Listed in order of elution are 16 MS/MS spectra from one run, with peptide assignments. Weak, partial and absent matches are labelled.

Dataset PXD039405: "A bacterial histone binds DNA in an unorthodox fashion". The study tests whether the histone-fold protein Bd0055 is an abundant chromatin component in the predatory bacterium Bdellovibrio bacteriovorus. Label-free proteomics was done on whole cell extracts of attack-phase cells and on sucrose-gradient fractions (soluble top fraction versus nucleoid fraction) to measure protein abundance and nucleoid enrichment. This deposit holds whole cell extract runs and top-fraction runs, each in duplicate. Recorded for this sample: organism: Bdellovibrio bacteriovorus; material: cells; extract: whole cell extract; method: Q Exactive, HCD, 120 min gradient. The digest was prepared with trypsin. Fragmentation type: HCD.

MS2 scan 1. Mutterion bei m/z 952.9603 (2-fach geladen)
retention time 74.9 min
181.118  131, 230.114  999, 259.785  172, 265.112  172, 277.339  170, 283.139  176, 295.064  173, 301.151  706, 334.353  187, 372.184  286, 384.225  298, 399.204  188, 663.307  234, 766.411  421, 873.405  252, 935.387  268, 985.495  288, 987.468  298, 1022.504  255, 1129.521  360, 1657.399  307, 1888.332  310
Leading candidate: TQAAQYIAANP[Oxidation]GEVC[Carbamidomethyl]PAK (confidence 35%)
Annotation: 230.114 b2, 283.139 b3-H2O, 301.151 b3, 372.184 b4, 663.307 b6, 873.405 y8, 987.468 y9, 1129.521 y11

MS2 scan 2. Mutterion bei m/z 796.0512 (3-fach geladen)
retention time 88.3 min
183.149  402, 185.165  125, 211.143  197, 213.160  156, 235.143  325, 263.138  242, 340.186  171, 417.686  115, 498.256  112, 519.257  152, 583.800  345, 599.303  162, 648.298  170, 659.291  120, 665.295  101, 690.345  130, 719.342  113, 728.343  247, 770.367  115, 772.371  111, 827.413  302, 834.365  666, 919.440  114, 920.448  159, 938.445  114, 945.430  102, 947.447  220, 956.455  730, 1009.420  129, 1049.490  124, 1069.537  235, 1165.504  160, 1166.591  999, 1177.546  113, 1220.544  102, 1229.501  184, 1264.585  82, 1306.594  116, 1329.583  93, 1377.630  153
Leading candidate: M[Oxidation]SK[Carboxymethyl]VEADLNGTPIEVETTSYK (confidence 35%)
Annotation: 183.149 internal-PI-CO, 211.143 internal-PI, 340.186 internal-PIE, 498.256 y4, 583.800 y10^2, 599.303 y5, 728.343 y6, 827.413 y7, 938.445 y8-H2O, 956.455 y8, 1069.537 y9, 1166.591 y10, 1220.544 b11

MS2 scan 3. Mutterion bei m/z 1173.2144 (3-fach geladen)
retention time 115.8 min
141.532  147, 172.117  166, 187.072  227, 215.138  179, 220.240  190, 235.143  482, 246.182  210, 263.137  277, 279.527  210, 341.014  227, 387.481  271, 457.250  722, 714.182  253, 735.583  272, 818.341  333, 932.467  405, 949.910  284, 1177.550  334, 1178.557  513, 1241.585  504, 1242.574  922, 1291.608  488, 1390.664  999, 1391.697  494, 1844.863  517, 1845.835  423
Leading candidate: YVEENNSVVGAPQM[Oxidation]HPEDLPVFDTATAMPGQR as its M+2 isotope (confidence 55%)
Annotation: 235.143 a2, 263.137 b2, 457.250 y4, 818.341 b7-H2O, 932.467 y9, 1177.550 y21^2, 1241.585 y23^2, 1242.574 b12-NH3, 1390.664 y13, 1844.863 y17

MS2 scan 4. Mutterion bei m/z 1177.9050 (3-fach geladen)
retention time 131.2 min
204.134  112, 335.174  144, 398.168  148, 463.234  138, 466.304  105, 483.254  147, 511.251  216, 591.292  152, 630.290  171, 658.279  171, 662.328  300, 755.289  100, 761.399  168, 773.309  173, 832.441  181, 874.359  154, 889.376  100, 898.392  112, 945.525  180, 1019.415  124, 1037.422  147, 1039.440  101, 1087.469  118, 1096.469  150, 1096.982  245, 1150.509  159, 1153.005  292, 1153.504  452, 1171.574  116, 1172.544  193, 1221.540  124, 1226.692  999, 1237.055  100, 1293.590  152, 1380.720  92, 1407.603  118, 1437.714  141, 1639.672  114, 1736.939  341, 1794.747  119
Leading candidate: ELDYHDTYLAADYSHPADNIPAILAVAQQMGK as its M+1 isotope (confidence 99%)
Intensity explained: 85%
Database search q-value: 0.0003
Annotation: 204.134 y2, 335.174 y3, 398.168 internal-PADN, 463.234 y4, 466.304 internal-PAILA, 511.251 internal-PADNI, 591.292 y5, 630.290 a5, 658.279 b5, 662.328 y6, 761.399 y7, 773.309 b6, 832.441 y8, 874.359 b7, 945.525 y9, 1019.415 b8-H2O, 1037.422 b8, 1039.440 b18^2, 1087.469 b19-H2O^2, 1096.469 b19^2, 1150.509 b9, 1153.005 b20^2, 1153.504 b20^2 isotope, 1171.574 p-H2O^3, 1221.540 b10, 1226.692 y12, 1237.055 b22^2, 1293.590 b23^2, 1407.603 b12, 1639.672 b14-H2O, 1736.939 y17, 1794.747 b15

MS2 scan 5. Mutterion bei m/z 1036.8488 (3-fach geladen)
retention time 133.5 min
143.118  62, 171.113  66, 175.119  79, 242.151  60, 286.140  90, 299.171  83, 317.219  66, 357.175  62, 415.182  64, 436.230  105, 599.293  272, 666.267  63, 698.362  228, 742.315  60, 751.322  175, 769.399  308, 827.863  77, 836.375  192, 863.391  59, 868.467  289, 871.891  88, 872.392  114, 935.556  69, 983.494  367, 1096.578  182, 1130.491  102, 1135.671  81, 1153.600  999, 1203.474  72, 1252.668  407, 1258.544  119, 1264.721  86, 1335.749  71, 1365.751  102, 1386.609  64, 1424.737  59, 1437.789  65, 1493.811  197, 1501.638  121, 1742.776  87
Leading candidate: AVQMEFHGTEGAQDLGALVGLDVAVYNFR as its M+1 isotope (confidence 99%)
Intensity explained: 87%
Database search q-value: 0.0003
Annotation: 143.118 a2, 171.113 b2, 175.119 y1, 242.151 internal-LGA, 286.140 internal-DLG, 299.171 b3, 357.175 internal-QDL, 436.230 y3, 599.293 y4, 698.362 y5, 742.315 b14-H2O^2, 751.322 b14^2, 769.399 y6, 827.863 b16-NH3^2, 836.375 b16^2, 868.467 y7, 871.891 b17^2, 872.392 b17^2 isotope, 983.494 y8, 1096.578 y9, 1130.491 b10, 1153.600 y10, 1252.668 y11, 1258.544 b12, 1365.751 y12, 1386.609 b13, 1493.811 y14, 1501.638 b14, 1742.776 b17

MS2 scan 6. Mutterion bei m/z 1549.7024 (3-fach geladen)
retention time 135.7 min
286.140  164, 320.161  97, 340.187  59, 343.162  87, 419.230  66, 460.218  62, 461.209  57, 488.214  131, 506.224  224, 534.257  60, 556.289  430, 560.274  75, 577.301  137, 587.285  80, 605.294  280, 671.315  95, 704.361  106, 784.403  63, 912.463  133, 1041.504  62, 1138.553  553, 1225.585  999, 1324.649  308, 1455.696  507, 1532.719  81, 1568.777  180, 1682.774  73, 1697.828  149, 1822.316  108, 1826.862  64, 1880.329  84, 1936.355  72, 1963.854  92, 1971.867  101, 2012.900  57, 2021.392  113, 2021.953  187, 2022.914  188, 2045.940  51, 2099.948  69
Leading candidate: ADVYGVVANDYDANDINRDDLYEGYQEIMVSPEQIDAFYR as its M+1 isotope (confidence 90%)
Intensity explained: 83%
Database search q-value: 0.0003
Annotation: 286.140 b3, 320.161 internal-VYG, 343.162 internal-NDI, 419.230 internal-VYGV, 488.214 b5-H2O, 506.224 b5, 534.257 internal-YQEI, 556.289 y4, 577.301 a6, 587.285 b6-H2O, 605.294 b6, 671.315 y5, 704.361 b7, 784.403 y6, 912.463 y7, 1041.504 y8, 1138.553 y9, 1225.585 y10, 1324.649 y11, 1455.696 y12, 1532.719 y25^2, 1568.777 y13, 1682.774 y28^2, 1697.828 y14, 1936.355 y32^2, 1971.867 y33^2, 2012.900 y34-NH3^2, 2021.392 y34^2

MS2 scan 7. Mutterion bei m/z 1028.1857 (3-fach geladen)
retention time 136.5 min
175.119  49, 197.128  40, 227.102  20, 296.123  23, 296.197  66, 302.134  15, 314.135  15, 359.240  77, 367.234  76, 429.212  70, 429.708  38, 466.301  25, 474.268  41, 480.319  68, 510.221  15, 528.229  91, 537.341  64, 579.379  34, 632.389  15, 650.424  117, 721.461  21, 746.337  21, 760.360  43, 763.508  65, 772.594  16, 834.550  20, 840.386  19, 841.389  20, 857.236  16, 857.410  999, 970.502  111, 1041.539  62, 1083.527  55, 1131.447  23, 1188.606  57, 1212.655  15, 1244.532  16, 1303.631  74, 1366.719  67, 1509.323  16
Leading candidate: LGIPVVAIADTNSDPESVDFAIPGNDDAIR as its M+1 isotope (confidence 99%)
Intensity explained: 87%
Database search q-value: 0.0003
Annotation: 175.119 y1, 197.128 internal-PV, 227.102 internal-PE, 296.123 internal-PES-H2O, 296.197 internal-PVV, 302.134 internal-SVD, 314.135 internal-PES, 359.240 y3, 367.234 internal-GIPV, 429.212 y8^2, 474.268 y4, 480.319 b5, 528.229 internal-PESVD, 579.379 b6, 650.424 b7, 760.360 y7, 763.508 b8, 834.550 b9, 840.386 y8-NH3, 841.389 y8-NH3 isotope, 857.410 y8, 970.502 y9, 1041.539 y10, 1188.606 y11, 1303.631 y12, 1366.719 b14

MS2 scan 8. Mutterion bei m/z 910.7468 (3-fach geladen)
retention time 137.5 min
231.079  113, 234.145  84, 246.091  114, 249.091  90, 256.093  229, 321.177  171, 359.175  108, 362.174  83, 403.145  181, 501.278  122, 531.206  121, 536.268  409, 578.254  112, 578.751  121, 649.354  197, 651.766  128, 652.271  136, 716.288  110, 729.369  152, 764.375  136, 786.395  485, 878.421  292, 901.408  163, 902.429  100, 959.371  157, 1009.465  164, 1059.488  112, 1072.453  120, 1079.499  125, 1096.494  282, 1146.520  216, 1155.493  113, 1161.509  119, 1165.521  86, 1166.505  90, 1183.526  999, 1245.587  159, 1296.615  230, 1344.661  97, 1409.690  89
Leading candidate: DSAEQGQNEITM[Oxidation]LISSMNDISQSSK as its M+1 isotope (confidence 99%)
Intensity explained: 65%
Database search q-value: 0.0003
Annotation: 231.079 internal-TM[Oxidation]-H2O, 234.145 y2, 246.091 internal-MN, 249.091 internal-TM[Oxidation], 256.093 b3-H2O, 321.177 y3, 362.174 internal-ITM[Oxidation], 403.145 b4, 531.206 b5, 536.268 y5, 649.354 y6, 716.288 b7, 764.375 y7, 878.421 y8, 959.371 b9, 1009.465 y9, 1072.453 b10, 1096.494 y10, 1155.493 b11-H2O, 1165.521 y11-H2O, 1166.505 y11-NH3, 1183.526 y11, 1296.615 y12, 1409.690 y13

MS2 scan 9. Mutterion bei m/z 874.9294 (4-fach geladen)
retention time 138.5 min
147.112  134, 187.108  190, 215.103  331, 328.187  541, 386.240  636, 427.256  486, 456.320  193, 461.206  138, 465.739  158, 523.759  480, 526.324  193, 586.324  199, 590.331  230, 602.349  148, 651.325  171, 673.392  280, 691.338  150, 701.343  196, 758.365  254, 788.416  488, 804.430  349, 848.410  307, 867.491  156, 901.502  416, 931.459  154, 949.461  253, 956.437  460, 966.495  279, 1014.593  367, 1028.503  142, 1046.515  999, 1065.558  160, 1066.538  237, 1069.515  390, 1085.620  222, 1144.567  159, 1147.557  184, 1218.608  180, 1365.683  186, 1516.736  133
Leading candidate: VDPELHIPENIEEMLSVNAFATPTFDAEPAAK as its M+1 isotope (confidence 80%); else VDPELHIPENIEEMLSVN[Deamidated]AFATPTFDAEPAAK (confidence 10%)
Deamidation and a 13C precursor both add about 1 Da.
Annotation (top candidate): 147.112 y1, 187.108 a2, 215.103 b2, 386.240 y4, 461.206 internal-EMLS, 523.759 y10^2, 586.324 y6, 590.331 internal-PELHI, 691.338 b6, 701.343 y7, 758.365 b13^2, 804.430 b7, 848.410 y8, 931.459 y9-H2O, 949.461 y9, 1028.503 y10-H2O, 1046.515 y10, 1144.567 b10, 1147.557 y11, 1218.608 y12, 1365.683 y13

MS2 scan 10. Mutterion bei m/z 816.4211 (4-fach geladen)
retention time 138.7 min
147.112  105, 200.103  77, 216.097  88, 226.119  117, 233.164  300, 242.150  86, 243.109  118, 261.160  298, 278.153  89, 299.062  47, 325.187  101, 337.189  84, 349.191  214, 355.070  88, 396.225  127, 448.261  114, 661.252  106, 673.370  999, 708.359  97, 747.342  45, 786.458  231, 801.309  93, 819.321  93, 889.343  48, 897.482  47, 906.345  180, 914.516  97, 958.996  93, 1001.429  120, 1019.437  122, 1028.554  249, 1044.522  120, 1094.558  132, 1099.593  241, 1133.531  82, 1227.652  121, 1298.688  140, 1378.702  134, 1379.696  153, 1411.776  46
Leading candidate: ETAEM[Oxidation]TSASILQNTAVSVLAQANQLPQVAMK as its M+2 isotope (confidence 90%)
Intensity explained: 68%
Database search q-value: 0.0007
Annotation: 147.112 y1, 200.103 internal-AQ, 216.097 internal-NT, 226.119 internal-PQ, 242.150 internal-LQ, 243.109 internal-QN, 278.153 y2, 325.187 internal-PQV, 337.189 y6^2, 349.191 y3, 396.225 internal-PQVA, 448.261 y4, 661.252 b6-H2O, 673.370 y6, 786.458 y7, 819.321 b8-H2O, 897.482 y8-NH3, 906.345 b9-H2O, 914.516 y8, 1019.437 b10-H2O, 1028.554 y9, 1099.593 y10, 1227.652 y11, 1298.688 y12, 1411.776 y13

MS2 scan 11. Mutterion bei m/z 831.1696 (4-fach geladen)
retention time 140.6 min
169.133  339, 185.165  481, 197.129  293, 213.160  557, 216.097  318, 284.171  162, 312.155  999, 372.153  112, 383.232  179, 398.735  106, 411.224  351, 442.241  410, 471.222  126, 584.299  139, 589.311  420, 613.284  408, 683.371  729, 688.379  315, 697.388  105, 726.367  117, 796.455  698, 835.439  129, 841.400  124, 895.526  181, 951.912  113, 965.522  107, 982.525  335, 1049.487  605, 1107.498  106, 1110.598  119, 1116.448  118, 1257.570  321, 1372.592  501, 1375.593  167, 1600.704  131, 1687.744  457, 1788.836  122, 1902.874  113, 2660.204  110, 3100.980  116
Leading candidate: VLVDGAQIVSQLPVDVSDIDC[Carbamidomethyl]DFFVFSAHK as its M+1 isotope (confidence 99%)
Intensity explained: 84%
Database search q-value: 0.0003
Annotation: 169.133 internal-PV-CO, 185.165 a2, 197.129 internal-PV, 213.160 b2, 216.097 internal-SQ, 284.171 y2, 312.155 internal-PVD, 372.153 internal-DGAQ, 411.224 internal-PVDV, 442.241 y4, 589.311 y5, 613.284 internal-PVDVSD, 683.371 b7, 688.379 y6, 796.455 b8, 835.439 y7, 895.526 b9, 965.522 b10-NH3, 982.525 y8, 1049.487 y18^2, 1110.598 b11, 1257.570 y10, 1372.592 y11, 1600.704 y13, 1687.744 y14

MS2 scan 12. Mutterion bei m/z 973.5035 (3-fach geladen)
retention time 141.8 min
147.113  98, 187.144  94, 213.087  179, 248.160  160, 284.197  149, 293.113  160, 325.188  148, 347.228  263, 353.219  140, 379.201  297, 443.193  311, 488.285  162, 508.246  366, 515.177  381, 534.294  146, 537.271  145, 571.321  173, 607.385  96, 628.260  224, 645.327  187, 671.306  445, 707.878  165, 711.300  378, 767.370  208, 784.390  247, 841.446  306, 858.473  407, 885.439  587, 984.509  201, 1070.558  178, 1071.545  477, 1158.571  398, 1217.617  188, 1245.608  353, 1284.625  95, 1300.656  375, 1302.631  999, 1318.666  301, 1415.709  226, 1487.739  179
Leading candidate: LGIYSPLNPDFTLALGSSSVTLYEMTK as its M+1 isotope (confidence 99%)
Intensity explained: 74%
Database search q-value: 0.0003
Annotation: 147.113 y1, 213.087 internal-PD, 248.160 y2, 284.197 b3, 293.113 internal-YE, 325.188 internal-PLN, 379.201 y3, 508.246 y4, 534.294 b5, 645.327 internal-PDFTLA, 671.306 y5, 767.370 y6-NH3, 784.390 y6, 841.446 b8-NH3, 858.473 b8, 885.439 y7, 984.509 y8, 1070.558 b10, 1071.545 y9, 1158.571 y10, 1217.617 b11, 1245.608 y11, 1284.625 y12-H2O, 1300.656 b12-H2O, 1302.631 y12, 1318.666 b12, 1415.709 y13

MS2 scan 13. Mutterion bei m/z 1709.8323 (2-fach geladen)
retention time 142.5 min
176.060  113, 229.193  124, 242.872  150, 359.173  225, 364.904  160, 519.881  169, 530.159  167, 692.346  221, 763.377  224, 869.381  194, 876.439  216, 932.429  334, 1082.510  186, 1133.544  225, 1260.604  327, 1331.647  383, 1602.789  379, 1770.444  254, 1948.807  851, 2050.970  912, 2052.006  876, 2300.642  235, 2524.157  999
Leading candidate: FYLTGAAGIPFNDPYSTGTIAGASLGYFFNER as its M+1 isotope (confidence 60%)
Annotation: 359.173 internal-PFN, 763.377 b8-H2O, 932.429 y7, 1260.604 y11, 1331.647 y12, 1602.789 y15, 2050.970 y19, 2524.157 y23

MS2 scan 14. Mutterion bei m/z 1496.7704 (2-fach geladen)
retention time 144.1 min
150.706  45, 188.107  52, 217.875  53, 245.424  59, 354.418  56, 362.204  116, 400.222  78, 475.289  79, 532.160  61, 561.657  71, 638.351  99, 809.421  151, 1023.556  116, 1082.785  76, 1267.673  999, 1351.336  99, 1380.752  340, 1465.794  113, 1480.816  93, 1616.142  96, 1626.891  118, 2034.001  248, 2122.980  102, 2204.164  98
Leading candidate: LGASALM[Oxidation]QGLADGYFVLPFTLGNYLGGTK as its M+2 isotope (confidence 85%)
Intensity explained: 61%
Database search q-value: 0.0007
Annotation: 362.204 y4, 400.222 b5, 475.289 y5, 638.351 y6, 809.421 y8, 1023.556 y10, 1267.673 y12, 1380.752 y13, 1626.891 y15

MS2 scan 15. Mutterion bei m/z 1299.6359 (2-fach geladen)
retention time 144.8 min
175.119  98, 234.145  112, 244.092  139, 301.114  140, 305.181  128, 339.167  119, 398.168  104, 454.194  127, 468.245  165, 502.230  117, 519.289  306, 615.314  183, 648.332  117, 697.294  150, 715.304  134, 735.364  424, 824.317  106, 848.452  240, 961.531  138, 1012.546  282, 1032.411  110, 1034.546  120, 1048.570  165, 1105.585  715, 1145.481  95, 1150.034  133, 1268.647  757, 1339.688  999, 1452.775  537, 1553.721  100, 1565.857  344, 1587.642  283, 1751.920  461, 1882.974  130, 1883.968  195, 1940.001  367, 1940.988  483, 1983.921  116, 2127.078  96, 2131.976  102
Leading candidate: ENIDWGMGELLAYGSLLSEGTSVR as its M+1 isotope (confidence 99%)
Intensity explained: 70%
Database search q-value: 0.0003
Annotation: 175.119 y1, 244.092 b2, 339.167 b3-H2O, 454.194 b4-H2O, 519.289 y5, 648.332 y6, 697.294 b6-H2O, 715.304 b6, 735.364 y7, 848.452 y8, 961.531 y9, 1032.411 b9, 1048.570 y10, 1105.585 y11, 1268.647 y12, 1339.688 y13, 1452.775 y14, 1565.857 y15, 1751.920 y17, 1882.974 y18, 1883.968 y18 isotope, 1940.001 y19

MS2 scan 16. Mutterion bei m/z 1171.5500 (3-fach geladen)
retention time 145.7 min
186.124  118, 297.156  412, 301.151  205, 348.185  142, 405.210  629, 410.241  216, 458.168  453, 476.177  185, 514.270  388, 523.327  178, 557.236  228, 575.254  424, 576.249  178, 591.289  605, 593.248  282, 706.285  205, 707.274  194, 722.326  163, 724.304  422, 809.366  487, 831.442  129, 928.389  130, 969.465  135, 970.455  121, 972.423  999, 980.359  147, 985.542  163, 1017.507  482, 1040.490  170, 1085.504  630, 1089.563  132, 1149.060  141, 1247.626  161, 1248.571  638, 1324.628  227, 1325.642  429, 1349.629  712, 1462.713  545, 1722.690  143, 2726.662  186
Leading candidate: EYNSVMPAQILSDEDAANVLTYIYSMWGNSK as its M+3 isotope (confidence 90%)
Intensity explained: 66%
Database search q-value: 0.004
Annotation: 297.156 internal-PAQ, 301.151 internal-NSV, 348.185 y3, 405.210 y4, 410.241 internal-PAQI, 476.177 b4-H2O, 523.327 internal-PAQIL, 575.254 b5-H2O, 591.289 y5, 593.248 b5, 706.285 b6-H2O, 707.274 b6-NH3, 722.326 y6, 724.304 b6, 809.366 y7, 972.423 y8, 1085.504 y9, 1248.571 y10, 1349.629 y11, 1462.713 y12